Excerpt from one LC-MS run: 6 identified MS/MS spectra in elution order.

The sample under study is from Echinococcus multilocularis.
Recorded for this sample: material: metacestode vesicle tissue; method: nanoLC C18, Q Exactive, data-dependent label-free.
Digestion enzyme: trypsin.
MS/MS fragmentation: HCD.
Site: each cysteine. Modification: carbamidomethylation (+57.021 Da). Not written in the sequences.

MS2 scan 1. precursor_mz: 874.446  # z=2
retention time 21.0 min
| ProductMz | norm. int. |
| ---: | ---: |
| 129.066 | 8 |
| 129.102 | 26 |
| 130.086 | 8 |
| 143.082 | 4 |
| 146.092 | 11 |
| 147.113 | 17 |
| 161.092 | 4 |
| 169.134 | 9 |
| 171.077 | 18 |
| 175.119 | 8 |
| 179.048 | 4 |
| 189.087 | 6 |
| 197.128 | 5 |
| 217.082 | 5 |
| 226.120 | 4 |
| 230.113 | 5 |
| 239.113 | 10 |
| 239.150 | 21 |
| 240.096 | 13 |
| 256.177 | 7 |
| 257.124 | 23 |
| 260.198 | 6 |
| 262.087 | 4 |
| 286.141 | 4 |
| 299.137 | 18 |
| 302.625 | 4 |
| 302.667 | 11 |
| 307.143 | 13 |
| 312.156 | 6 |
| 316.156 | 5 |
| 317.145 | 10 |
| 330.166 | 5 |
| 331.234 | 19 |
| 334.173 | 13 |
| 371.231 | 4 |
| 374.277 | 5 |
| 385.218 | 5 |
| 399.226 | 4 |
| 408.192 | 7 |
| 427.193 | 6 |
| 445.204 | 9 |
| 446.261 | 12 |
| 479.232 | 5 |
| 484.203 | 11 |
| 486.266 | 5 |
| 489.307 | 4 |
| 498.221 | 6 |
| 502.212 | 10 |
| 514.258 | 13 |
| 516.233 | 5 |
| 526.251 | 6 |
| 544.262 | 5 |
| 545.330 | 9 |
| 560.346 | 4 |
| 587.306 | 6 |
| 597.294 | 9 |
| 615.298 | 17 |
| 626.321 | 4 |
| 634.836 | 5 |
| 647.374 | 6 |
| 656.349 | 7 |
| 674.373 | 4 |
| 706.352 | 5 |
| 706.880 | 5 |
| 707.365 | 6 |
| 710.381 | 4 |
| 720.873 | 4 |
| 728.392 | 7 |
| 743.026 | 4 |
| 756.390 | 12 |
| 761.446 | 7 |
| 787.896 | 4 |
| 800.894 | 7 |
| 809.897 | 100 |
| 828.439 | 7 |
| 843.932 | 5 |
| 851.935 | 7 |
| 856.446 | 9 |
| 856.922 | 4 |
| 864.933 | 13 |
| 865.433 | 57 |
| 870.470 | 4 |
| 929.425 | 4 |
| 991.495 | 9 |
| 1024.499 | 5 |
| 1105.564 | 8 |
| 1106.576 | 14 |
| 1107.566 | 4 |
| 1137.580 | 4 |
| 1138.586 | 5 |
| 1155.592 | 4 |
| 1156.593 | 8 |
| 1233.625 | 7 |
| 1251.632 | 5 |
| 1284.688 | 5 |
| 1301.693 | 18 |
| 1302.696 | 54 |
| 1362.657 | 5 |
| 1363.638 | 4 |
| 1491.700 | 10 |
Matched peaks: y_1-H2O at 129.102; y_1-NH3 at 130.086; y_1 at 147.113; b_2-NH3 at 239.150; b_2 at 256.177; y_2 at 307.143; b_3 at 385.218; y_3 at 408.192; y_4 at 479.232; a_4 at 486.266; b_4 at 514.258; b_10-NH3++ at 626.321; b_10++ at 634.836; y_6 at 706.352; b_12++ at 720.873; a_6 at 728.392; b_6 at 756.390; b_13++ at 800.894; p-H2O++ at 864.933; p-NH3++ at 865.433; y_8 at 991.495; b_8-NH3 at 1024.499; b_9-NH3 at 1137.580; b_9-NH3 isotope at 1138.586; y_10 at 1233.625; b_10-NH3 at 1251.632; y_11 at 1362.657; y_12 at 1491.700
Potential peptides:
#1 VREEIERELNATCK as its M+1 isotope	high

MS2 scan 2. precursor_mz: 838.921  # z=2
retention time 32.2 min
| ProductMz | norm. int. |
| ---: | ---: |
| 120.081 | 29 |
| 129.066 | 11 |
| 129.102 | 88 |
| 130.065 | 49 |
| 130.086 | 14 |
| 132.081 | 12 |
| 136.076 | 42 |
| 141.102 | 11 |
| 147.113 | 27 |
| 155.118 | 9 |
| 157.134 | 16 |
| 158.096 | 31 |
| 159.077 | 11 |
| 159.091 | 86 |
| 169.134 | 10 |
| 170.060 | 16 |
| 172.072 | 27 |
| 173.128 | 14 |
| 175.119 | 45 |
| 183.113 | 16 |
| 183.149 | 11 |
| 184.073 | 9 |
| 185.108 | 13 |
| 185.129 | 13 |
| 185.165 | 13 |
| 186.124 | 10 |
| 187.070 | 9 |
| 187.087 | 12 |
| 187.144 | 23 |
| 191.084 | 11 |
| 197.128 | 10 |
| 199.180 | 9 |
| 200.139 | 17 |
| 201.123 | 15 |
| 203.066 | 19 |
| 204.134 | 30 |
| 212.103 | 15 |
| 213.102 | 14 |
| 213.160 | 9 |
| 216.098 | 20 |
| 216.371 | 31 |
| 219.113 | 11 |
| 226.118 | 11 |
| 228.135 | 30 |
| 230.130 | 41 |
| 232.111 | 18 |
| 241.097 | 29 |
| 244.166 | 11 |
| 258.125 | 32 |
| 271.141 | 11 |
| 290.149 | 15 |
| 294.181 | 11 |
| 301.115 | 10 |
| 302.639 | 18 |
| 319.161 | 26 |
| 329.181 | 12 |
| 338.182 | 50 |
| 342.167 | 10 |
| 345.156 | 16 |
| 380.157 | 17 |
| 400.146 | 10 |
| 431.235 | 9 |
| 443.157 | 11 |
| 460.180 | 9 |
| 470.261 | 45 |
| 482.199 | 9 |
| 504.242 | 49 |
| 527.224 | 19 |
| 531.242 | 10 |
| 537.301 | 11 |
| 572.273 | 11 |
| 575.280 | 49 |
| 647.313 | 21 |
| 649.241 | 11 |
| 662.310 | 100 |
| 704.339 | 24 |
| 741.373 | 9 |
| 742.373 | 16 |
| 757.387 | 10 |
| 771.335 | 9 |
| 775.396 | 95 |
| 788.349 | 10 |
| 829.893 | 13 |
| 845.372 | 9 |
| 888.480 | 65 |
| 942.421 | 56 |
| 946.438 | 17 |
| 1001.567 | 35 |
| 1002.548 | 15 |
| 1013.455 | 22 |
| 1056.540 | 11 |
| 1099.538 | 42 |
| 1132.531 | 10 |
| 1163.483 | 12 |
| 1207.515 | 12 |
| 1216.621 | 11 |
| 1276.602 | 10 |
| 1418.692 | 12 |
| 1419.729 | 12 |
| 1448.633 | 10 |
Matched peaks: y_1-H2O at 129.102; y_1-NH3 at 130.086; y_1 at 147.113; immonium W at 159.091; y_2-H2O at 186.124; y_2 at 204.134; int SAG at 216.098; a_2 at 230.130; b_2 at 258.125; int GQD at 301.115; y_3 at 319.161; int SQL at 329.181; b_3 at 345.156; b_4 at 460.180; y_5 at 504.242; y_6 at 575.280; y_7 at 662.310; y_8-H2O at 757.387; b_7-NH3 at 771.335; y_8 at 775.396; y_9 at 888.480; y_10 at 1001.567
Potential peptides:
#1 WASDSQLILSAGQDGK as its M+1 isotope	high

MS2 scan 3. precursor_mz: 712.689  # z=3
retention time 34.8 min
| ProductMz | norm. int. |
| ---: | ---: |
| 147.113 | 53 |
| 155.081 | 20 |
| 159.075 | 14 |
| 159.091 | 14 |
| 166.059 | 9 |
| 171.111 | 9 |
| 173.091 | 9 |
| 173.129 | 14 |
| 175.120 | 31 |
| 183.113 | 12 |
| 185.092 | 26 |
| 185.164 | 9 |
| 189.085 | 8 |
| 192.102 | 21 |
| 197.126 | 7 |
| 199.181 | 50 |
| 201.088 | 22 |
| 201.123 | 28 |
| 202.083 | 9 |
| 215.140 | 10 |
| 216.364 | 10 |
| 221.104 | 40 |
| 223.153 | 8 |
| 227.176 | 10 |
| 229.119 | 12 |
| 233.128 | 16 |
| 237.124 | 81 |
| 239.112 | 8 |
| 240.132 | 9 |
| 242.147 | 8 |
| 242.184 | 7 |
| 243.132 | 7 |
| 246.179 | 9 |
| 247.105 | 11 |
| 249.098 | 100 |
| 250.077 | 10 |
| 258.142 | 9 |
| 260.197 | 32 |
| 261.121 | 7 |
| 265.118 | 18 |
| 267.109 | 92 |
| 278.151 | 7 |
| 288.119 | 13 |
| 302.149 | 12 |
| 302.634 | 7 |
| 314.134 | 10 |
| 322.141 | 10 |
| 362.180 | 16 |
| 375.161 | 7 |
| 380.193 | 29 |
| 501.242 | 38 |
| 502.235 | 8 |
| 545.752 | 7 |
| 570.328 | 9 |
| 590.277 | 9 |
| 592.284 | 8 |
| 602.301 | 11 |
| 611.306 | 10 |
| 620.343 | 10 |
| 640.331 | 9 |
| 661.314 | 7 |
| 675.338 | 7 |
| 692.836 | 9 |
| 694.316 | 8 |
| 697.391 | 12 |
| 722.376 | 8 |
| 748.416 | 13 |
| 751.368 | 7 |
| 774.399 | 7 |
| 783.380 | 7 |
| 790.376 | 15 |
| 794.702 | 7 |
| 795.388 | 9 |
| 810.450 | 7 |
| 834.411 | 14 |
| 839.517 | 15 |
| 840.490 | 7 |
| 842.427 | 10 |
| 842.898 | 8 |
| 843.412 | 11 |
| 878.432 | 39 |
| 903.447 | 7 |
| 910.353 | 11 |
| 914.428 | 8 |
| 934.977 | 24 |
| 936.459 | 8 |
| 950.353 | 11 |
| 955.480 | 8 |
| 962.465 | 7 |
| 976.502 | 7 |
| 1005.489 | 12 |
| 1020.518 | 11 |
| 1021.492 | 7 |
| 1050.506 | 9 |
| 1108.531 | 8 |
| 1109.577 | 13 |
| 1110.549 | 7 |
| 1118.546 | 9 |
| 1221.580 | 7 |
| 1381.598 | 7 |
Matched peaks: y_1 at 147.113; a_2 at 239.112; y_2-H2O at 242.184; b_2-H2O at 249.098; y_2 at 260.197; b_2 at 267.109; b_3-H2O at 362.180; b_3 at 380.193; b_11-H2O++ at 602.301; b_11++ at 611.306; y_5 at 620.343; b_12++ at 692.836; y_15++ at 878.432; y_16++ at 934.977; b_10 at 1108.531
Potential peptides:
#1 EHIASGRPMEIYMCSILK as its M+1 isotope	high

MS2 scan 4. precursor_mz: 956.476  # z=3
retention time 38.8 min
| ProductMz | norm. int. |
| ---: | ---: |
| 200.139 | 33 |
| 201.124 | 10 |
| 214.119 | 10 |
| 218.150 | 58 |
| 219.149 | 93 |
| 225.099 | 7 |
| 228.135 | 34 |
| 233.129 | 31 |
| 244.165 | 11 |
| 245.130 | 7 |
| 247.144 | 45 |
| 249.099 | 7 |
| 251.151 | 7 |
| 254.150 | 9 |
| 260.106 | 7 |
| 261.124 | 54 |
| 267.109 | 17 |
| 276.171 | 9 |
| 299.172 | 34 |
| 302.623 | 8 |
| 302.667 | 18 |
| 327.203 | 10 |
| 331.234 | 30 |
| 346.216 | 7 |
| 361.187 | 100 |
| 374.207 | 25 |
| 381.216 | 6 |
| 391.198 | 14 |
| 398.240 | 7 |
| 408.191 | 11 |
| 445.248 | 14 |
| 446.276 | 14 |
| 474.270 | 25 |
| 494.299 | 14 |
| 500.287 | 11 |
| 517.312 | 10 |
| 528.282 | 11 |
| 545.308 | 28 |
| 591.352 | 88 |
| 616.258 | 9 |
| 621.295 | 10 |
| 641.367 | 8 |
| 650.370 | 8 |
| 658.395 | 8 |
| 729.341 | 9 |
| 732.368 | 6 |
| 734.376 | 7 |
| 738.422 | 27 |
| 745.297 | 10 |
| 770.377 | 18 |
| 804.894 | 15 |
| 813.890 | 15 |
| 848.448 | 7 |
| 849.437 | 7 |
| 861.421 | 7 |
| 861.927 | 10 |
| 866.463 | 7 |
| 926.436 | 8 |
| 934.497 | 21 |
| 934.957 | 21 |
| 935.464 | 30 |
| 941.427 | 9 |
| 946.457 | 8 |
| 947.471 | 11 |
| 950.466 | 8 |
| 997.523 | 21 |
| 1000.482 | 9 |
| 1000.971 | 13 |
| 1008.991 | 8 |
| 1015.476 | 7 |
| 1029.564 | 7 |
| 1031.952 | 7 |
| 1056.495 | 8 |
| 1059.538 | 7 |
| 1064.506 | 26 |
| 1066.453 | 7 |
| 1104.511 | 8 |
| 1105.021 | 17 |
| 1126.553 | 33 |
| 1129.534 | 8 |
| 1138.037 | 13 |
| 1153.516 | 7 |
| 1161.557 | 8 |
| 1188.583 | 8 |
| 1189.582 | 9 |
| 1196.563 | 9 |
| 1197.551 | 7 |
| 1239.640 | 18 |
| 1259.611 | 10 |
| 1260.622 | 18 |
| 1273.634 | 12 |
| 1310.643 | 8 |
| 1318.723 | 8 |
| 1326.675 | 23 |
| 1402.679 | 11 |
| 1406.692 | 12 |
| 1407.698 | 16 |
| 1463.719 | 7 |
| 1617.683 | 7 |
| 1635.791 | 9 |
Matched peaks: y_2-H2O at 200.139; y_2-NH3 at 201.124; int VN at 214.119; y_2 at 218.150; a_2 at 219.149; int HS at 225.099; int NL at 228.135; int PY-CO at 233.129; int FP at 245.130; b_2 at 247.144; int EH-H2O at 249.099; int MQ at 260.106; int PY at 261.124; int EH at 267.109; int NLA at 299.172; int VNL at 327.203; y_3 at 331.234; b_3 at 361.187; int PYI at 374.207; int VNLA at 398.240; int FPY at 408.191; int PYIA at 445.248; a_4 at 446.276; b_4 at 474.270; y_4 at 494.299; a_5 at 517.312; b_5-NH3 at 528.282; b_5 at 545.308; y_5 at 591.352; b_6-NH3 at 641.367; b_6 at 658.395; y_12++ at 732.368; y_6 at 738.422; b_13++ at 770.377; b_14-H2O++ at 804.894; b_14++ at 813.890; y_7-NH3 at 849.437; b_15-H2O++ at 861.421; b_15-NH3++ at 861.927; y_7 at 866.463; b_16-NH3++ at 926.436; b_16++ at 934.957; b_16++ isotope at 935.464; y_8 at 997.523; b_17++ at 1000.482; b_9 at 1029.564; y_17-NH3++ at 1031.952; b_18++ at 1064.506; y_18++ at 1104.511; y_18++ isotope at 1105.021; y_9 at 1126.553; b_19-NH3++ at 1129.534; b_19++ at 1138.037; y_20++ at 1196.563; y_10 at 1239.640; b_11 at 1273.634; y_11 at 1326.675; b_12 at 1402.679; y_12 at 1463.719
Potential peptides:
#1 FVNLALKQDEDEHSIEMQFPYIAK as its M+2 isotope	high

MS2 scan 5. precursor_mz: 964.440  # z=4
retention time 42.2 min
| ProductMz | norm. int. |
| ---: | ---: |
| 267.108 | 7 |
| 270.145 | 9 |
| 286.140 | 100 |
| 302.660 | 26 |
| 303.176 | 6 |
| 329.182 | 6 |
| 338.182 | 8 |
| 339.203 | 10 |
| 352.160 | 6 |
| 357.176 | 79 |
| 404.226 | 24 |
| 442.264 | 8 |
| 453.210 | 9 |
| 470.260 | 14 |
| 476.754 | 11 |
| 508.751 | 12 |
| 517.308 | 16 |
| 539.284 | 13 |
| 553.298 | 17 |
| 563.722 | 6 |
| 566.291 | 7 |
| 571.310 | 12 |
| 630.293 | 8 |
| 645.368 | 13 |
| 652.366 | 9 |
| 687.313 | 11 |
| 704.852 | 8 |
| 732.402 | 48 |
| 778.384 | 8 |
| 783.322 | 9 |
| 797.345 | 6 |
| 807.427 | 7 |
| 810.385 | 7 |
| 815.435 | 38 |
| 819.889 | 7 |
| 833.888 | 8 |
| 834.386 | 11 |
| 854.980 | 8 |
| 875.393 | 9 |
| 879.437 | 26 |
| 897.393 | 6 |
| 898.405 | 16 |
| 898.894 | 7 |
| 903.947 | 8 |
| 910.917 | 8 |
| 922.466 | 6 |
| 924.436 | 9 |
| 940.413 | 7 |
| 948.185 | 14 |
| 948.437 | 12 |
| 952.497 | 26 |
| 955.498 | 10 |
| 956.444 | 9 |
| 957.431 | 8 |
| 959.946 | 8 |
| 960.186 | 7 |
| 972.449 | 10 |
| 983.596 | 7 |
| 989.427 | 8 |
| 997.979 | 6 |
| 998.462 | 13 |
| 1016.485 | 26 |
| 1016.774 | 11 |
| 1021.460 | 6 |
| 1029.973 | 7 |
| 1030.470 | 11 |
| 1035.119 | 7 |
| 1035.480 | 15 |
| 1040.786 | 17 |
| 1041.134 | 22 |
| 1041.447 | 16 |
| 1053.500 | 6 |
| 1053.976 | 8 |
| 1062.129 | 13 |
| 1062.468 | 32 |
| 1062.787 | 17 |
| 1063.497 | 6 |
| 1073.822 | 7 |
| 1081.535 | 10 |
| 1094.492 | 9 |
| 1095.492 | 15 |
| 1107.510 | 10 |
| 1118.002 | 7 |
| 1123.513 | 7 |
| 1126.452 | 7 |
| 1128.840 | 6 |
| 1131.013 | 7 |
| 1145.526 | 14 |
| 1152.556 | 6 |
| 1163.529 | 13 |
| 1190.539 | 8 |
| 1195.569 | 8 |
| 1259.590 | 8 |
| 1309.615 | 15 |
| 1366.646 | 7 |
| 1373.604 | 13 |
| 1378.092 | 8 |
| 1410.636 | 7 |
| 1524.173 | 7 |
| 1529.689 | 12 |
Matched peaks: int HE at 267.108; b_3 at 286.140; y_2 at 303.176; a_4 at 329.182; int TVH at 338.182; int VHD at 352.160; b_4 at 357.176; y_3 at 404.226; a_5 at 442.264; int TVHD at 453.210; b_5 at 470.260; y_8-CH4SO++ at 476.754; y_8++ at 508.751; y_4 at 517.308; b_6-H2O at 553.298; b_6 at 571.310; y_10++ at 630.293; y_5 at 645.368; b_7-H2O at 652.366; y_11++ at 687.313; y_6 at 732.402; y_13-CH4SO++ at 778.384; b_8 at 807.427; y_13++ at 810.385; y_7-CH4SO at 815.435; b_15++ at 833.888; b_15++ isotope at 834.386; y_7 at 879.437; b_16++ at 898.405; b_9 at 922.466; y_15-CH4SO++ at 924.436; y_22+++ at 940.413; p-CH4SO++++ at 948.185; p-CH4SO++++ isotope at 948.437; y_8-CH4SO at 952.497; y_15++ at 956.444; p-NH3++++ at 959.946; y_8 at 1016.485; y_16-NH3++ at 1021.460; y_16++ at 1029.973; y_16++ isotope at 1030.470; b_26+++ at 1041.447; y_25+++ at 1062.129; y_25+++ isotope at 1062.468; y_9-CH4SO at 1081.535; y_17++ at 1094.492; b_19++ at 1118.002; y_27+++ at 1128.840; y_9 at 1145.526; y_10 at 1259.590; b_13 at 1366.646; y_11 at 1373.604; b_24-H2O++ at 1410.636; y_24++ at 1524.173; b_14 at 1529.689
Potential peptides:
#1 DVAALTVHDLGCNYHEFYEFVNNEHM(+15.99)SQLTQR as its M+1 isotope	high

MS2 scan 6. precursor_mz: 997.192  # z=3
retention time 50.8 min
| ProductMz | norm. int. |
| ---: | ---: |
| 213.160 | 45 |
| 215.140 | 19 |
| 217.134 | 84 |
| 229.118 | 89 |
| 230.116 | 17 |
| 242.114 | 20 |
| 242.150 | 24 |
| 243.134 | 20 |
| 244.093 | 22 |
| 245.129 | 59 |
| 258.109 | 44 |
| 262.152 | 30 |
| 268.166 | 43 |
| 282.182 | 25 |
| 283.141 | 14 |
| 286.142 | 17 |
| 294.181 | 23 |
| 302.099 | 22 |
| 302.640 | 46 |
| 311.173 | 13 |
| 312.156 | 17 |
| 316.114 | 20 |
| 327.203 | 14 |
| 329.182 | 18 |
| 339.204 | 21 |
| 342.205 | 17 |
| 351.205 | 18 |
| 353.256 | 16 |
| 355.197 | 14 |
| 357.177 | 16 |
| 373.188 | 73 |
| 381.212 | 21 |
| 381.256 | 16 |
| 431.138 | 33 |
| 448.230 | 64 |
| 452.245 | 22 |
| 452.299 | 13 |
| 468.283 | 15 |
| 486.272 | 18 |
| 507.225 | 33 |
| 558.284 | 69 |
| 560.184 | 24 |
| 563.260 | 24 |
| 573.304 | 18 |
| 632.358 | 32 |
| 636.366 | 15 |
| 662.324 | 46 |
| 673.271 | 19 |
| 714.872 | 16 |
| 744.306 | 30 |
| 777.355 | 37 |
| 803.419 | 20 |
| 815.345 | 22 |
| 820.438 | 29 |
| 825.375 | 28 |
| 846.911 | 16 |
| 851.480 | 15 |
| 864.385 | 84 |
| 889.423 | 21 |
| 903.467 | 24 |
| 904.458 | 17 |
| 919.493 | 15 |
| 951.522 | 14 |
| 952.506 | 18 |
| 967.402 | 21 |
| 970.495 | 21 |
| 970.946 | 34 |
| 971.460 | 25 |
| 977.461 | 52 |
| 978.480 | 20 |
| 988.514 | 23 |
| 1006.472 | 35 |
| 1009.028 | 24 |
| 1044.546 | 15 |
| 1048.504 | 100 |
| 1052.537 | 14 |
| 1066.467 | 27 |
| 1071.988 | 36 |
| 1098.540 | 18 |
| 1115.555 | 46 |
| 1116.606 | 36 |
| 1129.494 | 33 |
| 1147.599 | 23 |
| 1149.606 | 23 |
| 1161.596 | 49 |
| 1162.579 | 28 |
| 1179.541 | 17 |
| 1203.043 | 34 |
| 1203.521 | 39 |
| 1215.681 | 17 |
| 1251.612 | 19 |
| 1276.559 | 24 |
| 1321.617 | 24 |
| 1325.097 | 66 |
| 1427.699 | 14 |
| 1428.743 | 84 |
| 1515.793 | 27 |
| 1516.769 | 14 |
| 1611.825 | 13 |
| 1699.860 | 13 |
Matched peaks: b_2 at 213.160; int SPG at 242.114; y_2-NH3 at 245.129; y_2 at 262.152; int PGL at 268.166; b_3-H2O at 282.182; int QIS-H2O at 311.173; int QIS at 329.182; int ISPG at 355.197; int PFQ at 373.188; b_4-H2O at 381.256; y_3 at 448.230; int PFQI at 486.272; y_4 at 563.260; int PFQIS at 573.304; y_5 at 662.324; y_13++ at 714.872; y_6 at 777.355; y_7 at 864.385; y_17++ at 952.506; b_11-H2O at 970.495; y_8 at 977.461; b_11 at 988.514; y_9 at 1048.504; y_10 at 1161.596; y_13 at 1428.743; y_14 at 1515.793; y_15-NH3 at 1611.825
Potential peptides:
#1 IVSVGLSGGSMPFQISPGLIALSDVDWSR as its M+1 isotope	high